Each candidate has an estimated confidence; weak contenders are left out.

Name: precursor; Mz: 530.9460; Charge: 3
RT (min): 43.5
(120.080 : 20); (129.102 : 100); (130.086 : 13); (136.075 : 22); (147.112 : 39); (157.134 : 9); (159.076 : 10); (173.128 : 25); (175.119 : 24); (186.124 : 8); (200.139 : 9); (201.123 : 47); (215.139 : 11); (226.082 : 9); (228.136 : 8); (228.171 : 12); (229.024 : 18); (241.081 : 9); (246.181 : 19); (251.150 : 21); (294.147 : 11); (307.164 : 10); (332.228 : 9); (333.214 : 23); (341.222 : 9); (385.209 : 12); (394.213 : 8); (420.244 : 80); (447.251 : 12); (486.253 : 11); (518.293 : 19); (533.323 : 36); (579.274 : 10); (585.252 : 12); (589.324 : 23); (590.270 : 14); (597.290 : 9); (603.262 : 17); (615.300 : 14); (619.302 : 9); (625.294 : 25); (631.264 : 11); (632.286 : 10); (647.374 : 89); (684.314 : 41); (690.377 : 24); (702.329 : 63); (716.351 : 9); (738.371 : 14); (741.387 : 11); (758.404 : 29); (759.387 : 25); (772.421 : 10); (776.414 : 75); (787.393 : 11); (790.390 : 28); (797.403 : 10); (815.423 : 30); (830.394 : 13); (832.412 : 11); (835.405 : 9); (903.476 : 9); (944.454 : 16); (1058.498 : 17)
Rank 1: VKEEESLENISSVK
Conf.: 99%
PTMs: none
Theoretical neutral mass: 1589.8148 Da
Mass error: +0.8 ppm
Bonds covered: 11 of 13
Species: Homo sapiens
Neutral mass: 1589.816 Da
Fragment annotation: 129.10: y1-H2O; 130.09: y1-NH3; 147.11: y1; 173.13: int. SL-CO; 200.14: int. NI-CO; 201.12: int. SL; 228.14: int. NI; 228.17: b2; 246.18: y2; 333.21: y3; 420.24: y4; 486.25: b4; 533.32: y5; 597.29: b5-H2O; 615.30: b5; 647.37: y6; 684.31: b6-H2O; 702.33: b6; 758.40: y7-H2O; 759.39: y7-NH3; 776.41: y7; 797.40: b7-H2O; 815.42: b7; 944.45: b8; 1058.50: b9

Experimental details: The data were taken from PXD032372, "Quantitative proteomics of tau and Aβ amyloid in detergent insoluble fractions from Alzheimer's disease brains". The analysed material came from Homo sapiens. Sample conditions: material: frontal cortex; clinical group: Alzheimer's disease. The proteins were cleaved with trypsin. MS2 spectra: HCD, acquired on Orbitrap Eclipse.